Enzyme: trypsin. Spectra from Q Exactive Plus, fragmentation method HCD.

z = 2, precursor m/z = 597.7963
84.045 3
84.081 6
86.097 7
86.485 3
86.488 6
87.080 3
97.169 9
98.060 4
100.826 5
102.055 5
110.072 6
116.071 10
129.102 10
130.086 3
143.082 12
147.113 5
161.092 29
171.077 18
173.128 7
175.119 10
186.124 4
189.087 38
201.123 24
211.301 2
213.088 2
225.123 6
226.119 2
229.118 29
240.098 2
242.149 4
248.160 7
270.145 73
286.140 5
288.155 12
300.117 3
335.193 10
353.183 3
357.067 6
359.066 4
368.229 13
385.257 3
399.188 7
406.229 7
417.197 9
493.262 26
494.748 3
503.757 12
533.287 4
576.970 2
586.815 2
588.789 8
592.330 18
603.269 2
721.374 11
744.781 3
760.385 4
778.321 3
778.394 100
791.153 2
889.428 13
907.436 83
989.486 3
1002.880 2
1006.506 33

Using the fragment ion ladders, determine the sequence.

Precursor: m/z 597.7963; charge: 2+; neutral mass: 1193.578 Da.

Series: y; read from: C-terminus; start: water plus a proton (19.018):
y1 147.113: +128.095 = K
y2 248.160: +101.047 = T
y3 335.193: +87.033 = S
y4 406.229: +71.036 = A
y5 493.262: +87.033 = S
y6 592.330: +99.068 = V
y7 721.374: +129.044 = E
y8 778.394: +57.020 = G
y9 907.436: +129.042 = E
y10 1006.506: +99.070 = V
Last y ion to MH+: 188.08 = perhaps G + M, or S + T (order unknown)

b ions: N-terminus first, starting mass one proton (1.007):
b2 189.087: +188.080 = perhaps G + M, or S + T (order unknown)
b3 288.155: +99.068 = V
b4 417.197: +129.042 = E

From these steps alone: [gap 188.080]VEGEVSASTK.

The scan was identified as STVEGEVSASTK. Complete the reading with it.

188.080 = ST (calculated 188.080)
Whole peptide: calculated 1193.578 Da, measured 1193.578.

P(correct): 0.99
Interpreted peaks:
147.113 y1
248.160 y2
335.193 y3
406.229 y4
493.262 y5
592.330 y6
721.374 y7
778.394 y8
907.436 y9
1006.506 y10
503.757 y10(2+)
189.087 b2
288.155 b3
417.197 b4
129.102 y1-H2O
130.086 y1-NH3
760.385 y8-H2O
889.428 y9-H2O
989.486 y10-NH3
494.748 y10-H2O(2+)
171.077 b2-H2O
270.145 b3-H2O
399.188 b4-H2O
161.092 a2
588.789 precursor-H2O(2+)
173.128 int. TV-CO
201.123 int. TV
229.118 int. VE
286.140 int. VEG
84.045 Imm-E-H2O
84.081 Imm-K-NH3
102.055 Imm-E